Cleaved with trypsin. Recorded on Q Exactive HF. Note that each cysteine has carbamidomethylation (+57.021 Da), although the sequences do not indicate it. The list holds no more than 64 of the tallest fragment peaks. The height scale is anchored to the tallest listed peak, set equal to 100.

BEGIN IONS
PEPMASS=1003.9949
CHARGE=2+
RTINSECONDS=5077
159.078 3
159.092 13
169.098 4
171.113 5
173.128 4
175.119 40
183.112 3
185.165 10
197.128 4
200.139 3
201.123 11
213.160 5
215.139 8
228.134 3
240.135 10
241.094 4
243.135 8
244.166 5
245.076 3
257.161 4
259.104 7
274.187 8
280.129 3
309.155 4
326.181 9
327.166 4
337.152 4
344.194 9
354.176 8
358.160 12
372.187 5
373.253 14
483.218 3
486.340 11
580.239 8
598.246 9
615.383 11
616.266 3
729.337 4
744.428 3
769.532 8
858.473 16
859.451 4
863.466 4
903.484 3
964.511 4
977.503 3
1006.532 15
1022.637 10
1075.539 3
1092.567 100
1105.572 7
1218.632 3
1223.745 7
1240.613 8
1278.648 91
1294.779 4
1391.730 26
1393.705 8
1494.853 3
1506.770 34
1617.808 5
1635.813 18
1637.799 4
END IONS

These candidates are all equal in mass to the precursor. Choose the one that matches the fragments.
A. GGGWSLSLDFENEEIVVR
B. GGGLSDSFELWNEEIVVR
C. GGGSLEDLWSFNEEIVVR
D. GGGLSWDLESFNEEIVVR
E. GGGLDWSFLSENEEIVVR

Candidate C. Tally of matched b and y ions: 7 for A, 9 for B, 16 for C, 10 for D and 7 for E.

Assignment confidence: 99%
Marked peaks: imm. W (159.092), SL-28 internal (173.128), y1 (175.119), SL-18 internal (183.112), IV-28 internal (185.165), SL internal (201.123), IV internal (213.160), LE-28 internal (215.139), b4-18 (241.094), LE internal (243.135), ED internal (245.076), y2-17 (257.161), b4 (259.104), y2 (274.187), a5 (344.194), b5-18 (354.176), LED internal (358.160), b5 (372.187), y3 (373.253), b6-18 (483.218), y4 (486.340), b7-18 (598.246), y5 (615.383), b7 (616.266), b8 (729.337), y6 (744.428), y7 (858.473), y9-17 (1075.539), y9 (1092.567), y10 (1278.648), y11 (1391.730), y12 (1506.770), y13-18 (1617.808), y13 (1635.813)